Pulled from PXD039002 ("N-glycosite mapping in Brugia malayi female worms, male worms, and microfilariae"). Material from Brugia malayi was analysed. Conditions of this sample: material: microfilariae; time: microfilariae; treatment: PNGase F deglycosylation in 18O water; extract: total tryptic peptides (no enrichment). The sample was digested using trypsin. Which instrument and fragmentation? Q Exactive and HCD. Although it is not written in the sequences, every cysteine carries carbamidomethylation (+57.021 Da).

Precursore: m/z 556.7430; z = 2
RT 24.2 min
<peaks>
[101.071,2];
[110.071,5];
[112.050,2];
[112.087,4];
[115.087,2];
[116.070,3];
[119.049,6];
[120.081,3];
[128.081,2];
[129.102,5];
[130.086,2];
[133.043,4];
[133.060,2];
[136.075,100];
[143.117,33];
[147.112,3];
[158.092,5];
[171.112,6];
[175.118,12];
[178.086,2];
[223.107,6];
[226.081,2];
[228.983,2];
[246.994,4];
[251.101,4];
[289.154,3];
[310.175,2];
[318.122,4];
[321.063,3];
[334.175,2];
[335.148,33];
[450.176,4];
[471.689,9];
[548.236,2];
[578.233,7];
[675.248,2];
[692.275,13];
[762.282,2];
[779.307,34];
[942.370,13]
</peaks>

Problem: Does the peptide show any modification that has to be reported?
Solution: No, none to report.

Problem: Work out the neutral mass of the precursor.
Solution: 1111.471 Da, where the mass equals 2 times (m/z − 1.00728).

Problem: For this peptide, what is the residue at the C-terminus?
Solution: R, that is, arginine.

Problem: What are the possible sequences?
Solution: GLYSNQDCR
How sure: 99%

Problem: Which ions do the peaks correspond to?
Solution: 101.071 (immonium Q), 112.087 (immonium R-NH3), 133.043 (immonium C(cam)), 136.075 (immonium Y), 143.117 (a2), 158.092 (y1-NH3), 171.112 (b2), 175.118 (y1), 223.107 (int. YS-CO), 251.101 (int. YS), 318.122 (y2-NH3), 334.175 (b3), 335.148 (y2), 450.176 (y3), 471.689 (y7^2), 578.233 (y4), 675.248 (y5-NH3), 692.275 (y5), 762.282 (y6-NH3), 779.307 (y6), 942.370 (y7)

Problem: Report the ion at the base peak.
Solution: m/z: 136.075 | Ion: immonium Y | Description: the immonium ion of tyrosine

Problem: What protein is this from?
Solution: Bm3465 (Bm3465, A0A0H5S4L9), residues 58 to 66.